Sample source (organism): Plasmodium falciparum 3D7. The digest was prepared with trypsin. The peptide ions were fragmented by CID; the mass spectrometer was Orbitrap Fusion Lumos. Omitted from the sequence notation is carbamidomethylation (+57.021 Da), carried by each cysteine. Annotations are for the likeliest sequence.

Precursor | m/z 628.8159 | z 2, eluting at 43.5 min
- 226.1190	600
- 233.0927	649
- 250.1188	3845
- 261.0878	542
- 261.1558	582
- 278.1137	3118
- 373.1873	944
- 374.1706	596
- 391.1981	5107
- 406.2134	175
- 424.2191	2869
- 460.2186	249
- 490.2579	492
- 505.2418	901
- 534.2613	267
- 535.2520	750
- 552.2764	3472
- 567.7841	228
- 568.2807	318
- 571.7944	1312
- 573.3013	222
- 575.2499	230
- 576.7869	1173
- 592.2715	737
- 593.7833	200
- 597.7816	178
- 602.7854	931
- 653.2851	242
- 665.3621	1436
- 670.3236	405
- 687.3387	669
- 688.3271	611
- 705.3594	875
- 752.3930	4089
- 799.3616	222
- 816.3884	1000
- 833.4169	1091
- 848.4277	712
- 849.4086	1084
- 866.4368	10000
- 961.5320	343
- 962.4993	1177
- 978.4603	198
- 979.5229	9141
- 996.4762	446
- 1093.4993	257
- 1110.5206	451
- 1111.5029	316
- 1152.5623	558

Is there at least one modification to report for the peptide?
Modifications to report: none.

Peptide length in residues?
10 residues long.

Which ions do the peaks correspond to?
[(261.1558, "y2"), (424.2191, "y3"), (552.2764, "y4"), (665.3621, "y5"), (752.3930, "y6"), (866.4368, "y7"), (979.5229, "y8"), (490.2579, "y8 2+"), (571.7944, "y9 2+"), (278.1137, "b2"), (391.1981, "b3"), (505.2418, "b4"), (592.2715, "b5"), (705.3594, "b6"), (833.4169, "b7"), (996.4762, "b8"), (1110.5206, "b9"), (535.2520, "y4-NH3"), (848.4277, "y7-H2O"), (849.4086, "y7-NH3"), (962.4993, "y8-NH3"), (261.0878, "b2-NH3"), (373.1873, "b3-H2O"), (374.1706, "b3-NH3"), (575.2499, "b5-NH3"), (687.3387, "b6-H2O"), (688.3271, "b6-NH3"), (816.3884, "b7-NH3"), (978.4603, "b8-H2O"), (1093.4993, "b9-NH3"), (250.1188, "a2")]

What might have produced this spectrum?
NYLNSIQYNK 99%

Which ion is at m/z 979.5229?
The ion observed at m/z 979.5229 is y8. It represents the last 8 residues (LNSIQYNK), charge 1+.

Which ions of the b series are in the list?
b2, b3, b4, b5, b6, b7, b8 and b9.

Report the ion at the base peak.
m/z 866.4368 corresponds to y7, i.e. the last 7 residues (NSIQYNK), charge 1+.